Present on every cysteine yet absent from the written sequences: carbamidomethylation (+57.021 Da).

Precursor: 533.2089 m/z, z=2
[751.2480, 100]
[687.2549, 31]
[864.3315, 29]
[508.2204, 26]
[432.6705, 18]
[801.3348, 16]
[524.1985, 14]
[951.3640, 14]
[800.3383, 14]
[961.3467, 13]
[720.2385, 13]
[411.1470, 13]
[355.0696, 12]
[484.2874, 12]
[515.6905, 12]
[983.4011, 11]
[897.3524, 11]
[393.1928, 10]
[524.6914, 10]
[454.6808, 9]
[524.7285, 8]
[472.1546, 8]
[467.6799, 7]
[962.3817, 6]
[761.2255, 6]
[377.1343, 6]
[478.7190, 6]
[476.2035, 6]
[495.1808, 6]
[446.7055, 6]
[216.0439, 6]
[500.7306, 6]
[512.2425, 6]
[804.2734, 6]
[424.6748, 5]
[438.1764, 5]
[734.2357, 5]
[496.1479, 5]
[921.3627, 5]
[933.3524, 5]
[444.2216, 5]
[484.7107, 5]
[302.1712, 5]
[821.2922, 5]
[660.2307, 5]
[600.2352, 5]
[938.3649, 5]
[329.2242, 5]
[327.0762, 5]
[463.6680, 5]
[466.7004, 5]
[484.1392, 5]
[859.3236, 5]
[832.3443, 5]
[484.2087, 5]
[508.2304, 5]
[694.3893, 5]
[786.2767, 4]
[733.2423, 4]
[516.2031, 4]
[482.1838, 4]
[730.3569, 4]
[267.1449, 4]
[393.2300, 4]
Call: NSLY[+79.9663]DM[+15.9949]AR, 99%
PTMs: phosphorylation on Y4 and oxidation on M6; Precursor error: +3.2 ppm; Bonds covered: 5 of 7; Measured neutral mass: 1064.403 Da; Stretches of unproven order: M6-R8
Annotation:
ion	m/z
Y(ph) immonium	216.0439
y3	393.1928
y6++	432.6705
y4-CH4SO	444.2216
y4	508.2204
p-H2O++	524.1985
p-NH3++	524.6914
y5-CH4SO	687.2549
y5-H2O	733.2423
y5	751.2480
y6-CH4SO	800.3383
y6	864.3315
y7-H2O	933.3524
y7	951.3640

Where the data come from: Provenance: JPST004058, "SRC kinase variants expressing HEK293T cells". Species of origin: Homo sapiens. Sample details: strain: HEK293T; material: cell lysate; extract: TiO2 phosphopeptide enrichment. Digest: trypsin.